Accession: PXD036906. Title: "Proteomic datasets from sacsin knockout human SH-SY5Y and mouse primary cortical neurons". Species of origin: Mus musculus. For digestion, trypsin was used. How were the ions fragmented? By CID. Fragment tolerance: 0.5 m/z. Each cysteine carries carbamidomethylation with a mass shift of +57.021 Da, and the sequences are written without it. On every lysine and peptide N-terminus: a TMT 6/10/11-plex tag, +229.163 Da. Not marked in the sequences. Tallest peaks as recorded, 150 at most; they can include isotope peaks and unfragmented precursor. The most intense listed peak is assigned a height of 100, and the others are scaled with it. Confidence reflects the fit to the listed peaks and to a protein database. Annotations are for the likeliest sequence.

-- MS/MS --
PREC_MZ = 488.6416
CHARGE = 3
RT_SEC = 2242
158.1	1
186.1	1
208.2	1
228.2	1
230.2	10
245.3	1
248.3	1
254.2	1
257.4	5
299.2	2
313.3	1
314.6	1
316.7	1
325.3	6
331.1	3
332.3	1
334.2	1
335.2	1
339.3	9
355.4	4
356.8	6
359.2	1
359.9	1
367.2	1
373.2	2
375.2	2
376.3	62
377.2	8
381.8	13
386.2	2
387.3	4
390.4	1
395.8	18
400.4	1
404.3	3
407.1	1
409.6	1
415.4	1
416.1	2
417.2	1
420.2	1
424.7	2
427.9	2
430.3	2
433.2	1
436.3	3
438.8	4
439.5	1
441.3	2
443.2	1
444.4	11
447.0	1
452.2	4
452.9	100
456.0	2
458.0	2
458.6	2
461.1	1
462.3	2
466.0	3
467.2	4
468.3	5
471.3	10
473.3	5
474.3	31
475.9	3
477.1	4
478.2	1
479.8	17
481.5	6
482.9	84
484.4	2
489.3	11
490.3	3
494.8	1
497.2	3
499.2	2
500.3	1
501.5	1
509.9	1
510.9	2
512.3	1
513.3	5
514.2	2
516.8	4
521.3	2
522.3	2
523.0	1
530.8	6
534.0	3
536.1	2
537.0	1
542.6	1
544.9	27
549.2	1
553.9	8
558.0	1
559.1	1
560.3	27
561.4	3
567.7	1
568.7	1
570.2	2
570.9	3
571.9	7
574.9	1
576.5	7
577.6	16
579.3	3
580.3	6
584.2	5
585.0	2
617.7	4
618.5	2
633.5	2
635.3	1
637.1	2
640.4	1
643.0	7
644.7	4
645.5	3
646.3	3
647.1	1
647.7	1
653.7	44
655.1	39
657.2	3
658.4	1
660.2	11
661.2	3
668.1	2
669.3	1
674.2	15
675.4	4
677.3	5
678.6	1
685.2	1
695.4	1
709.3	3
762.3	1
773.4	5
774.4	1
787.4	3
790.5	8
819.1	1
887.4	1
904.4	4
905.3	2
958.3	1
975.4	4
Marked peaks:
376.3 y1
560.3 y3
787.4 y5
386.2 b1
339.3 b4++
790.5 b5
395.8 b5++
452.9 b6++
544.9 b8++
471.3 y2-H2O
479.8 b7-NH3++ or b7-H2O++
482.9 p-H2O+++
377.2 y1 M+1
561.4 y3 M+1
Call: RGAYLNALK
Probability correct: 99%
Mods: only the fixed ones; Elemental formula: C61[13C]8H116N16[15N]2O16; Calculated monoisotopic mass: 1462.9026 Da; Intensity explained: 43%; Backbone bonds with an ion: 5 of 8; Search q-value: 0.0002; Protein match: Ubiquitin carboxyl-terminal hydrolase 9X (Usp9x, P70398); Residues: 1145-1153; Neutral mass: 1462.903 Da